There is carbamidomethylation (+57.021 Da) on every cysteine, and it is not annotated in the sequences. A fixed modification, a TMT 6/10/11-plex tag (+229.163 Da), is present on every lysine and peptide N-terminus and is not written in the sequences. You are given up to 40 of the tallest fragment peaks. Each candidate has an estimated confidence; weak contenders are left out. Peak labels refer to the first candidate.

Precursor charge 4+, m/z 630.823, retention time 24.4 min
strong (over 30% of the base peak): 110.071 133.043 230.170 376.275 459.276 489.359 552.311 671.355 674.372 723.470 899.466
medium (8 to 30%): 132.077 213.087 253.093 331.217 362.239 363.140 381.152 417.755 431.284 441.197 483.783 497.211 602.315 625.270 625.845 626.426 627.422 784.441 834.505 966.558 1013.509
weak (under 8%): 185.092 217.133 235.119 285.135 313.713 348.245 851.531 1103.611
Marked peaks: b(4) 671.355 | b(2) 459.276 | y(4) 723.470 | y(2) 489.359 | y(1) 376.275 | H immonium 110.071 | b(6) 899.466 | y(9)^2 674.372 | y(7)^2 552.311 | C(cam) immonium 133.043 | intact tag 230.170 | internal-PN(deam) 213.087 | b(7) 1013.509 | b(1) 331.217 | y(6) 966.558 | y(5)-17 834.505 | b(5) 784.441 | internal-HD 253.093 | internal-PFHD 497.211 | y(8)^2 625.845 | internal-PFHDQ 625.270 | y(5)-17^2 417.755 | y(4)^2 362.239 | internal-HDQ 381.152 | y(6)^2 483.783 | a(2) 431.284 | internal-PN(deam)LD 441.197 | y(3)^2 313.713 | y(7) 1103.611 | y(5) 851.531 | internal-PN(deam)-28 185.092 | internal-FH 285.135 | internal-PH 235.119
ID: TQPN(deam)LDNCPFHDQPHLK
Confidence in the match: strong
Modifications: deamidation on N4 | Chemical formula: C105[13C]8H172N28[15N]2O33S | Monoisotopic mass: 2519.2633 Da | Matched intensity: 91% | Source protein: Cystatin-C (CST3, P01034) | Protein positions: 102-118 | Protein's organism: Homo sapiens | Order not shown by the fragments: P3-N4

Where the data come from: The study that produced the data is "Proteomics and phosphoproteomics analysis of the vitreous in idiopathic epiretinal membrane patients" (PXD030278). The sample was prepared from Homo sapiens. Sample details: material: vitreous humor. The digesting enzyme was trypsin. Precursors were fragmented using HCD; instrument: Orbitrap Exploris 480.